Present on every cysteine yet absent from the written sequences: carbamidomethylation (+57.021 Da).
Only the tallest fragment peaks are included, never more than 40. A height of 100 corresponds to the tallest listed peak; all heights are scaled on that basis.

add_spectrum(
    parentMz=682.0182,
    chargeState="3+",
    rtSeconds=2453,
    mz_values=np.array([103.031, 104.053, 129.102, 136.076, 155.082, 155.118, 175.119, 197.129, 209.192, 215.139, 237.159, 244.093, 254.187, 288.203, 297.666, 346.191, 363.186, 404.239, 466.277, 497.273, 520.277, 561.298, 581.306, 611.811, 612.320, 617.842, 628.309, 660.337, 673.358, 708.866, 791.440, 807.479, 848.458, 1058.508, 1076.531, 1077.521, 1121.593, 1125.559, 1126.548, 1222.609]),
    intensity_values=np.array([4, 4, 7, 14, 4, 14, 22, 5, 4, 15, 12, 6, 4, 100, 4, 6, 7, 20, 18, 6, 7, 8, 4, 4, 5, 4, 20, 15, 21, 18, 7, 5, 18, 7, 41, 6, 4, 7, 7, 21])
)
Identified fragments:
175.119 y1 +R
466.277 y3 +YK
581.306 y4 +D
791.440 y6 +PI
848.458 y7 +G
1125.559 y10 +GGY
1222.609 y11 +P
611.811 y11^2
660.337 y12^2 +P
708.866 y13^2 +P
254.187 b2 +[Delta:H(2)C(2)]-VK
497.273 b4 +QD
628.309 b5 +M
363.186 b6^2 +P
237.159 b2-NH3
520.277 internal IDYK
104.053 imm. M
136.076 imm. Y
Sequences that fit:
1. [Delta:H(2)C(2)]-VKQDMPPPGGYGPIDYKR: 85%
2. other: 15%
Modifications: an acetaldehyde adduct on the N-terminus
Theoretical neutral mass: 2043.0248 Da
Error: +3.9 ppm
Share of listed intensity explained: 41%
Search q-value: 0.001
Source protein: NADH dehydrogenase [ubiquinone] 1 alpha subcomplex subunit 13 (NDUFA13, Q9P0J0)
Residues: 6-23
Protein's organism: Homo sapiens
Neutral mass: 2043.033 Da

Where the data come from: The sample was taken from Homo sapiens. Conditions of this sample: run type: fraction series; material: kidney cortex biopsy, pooled; fraction: gel slice 22. The protease used was trypsin. Mass spectrometer used: Q Exactive HF.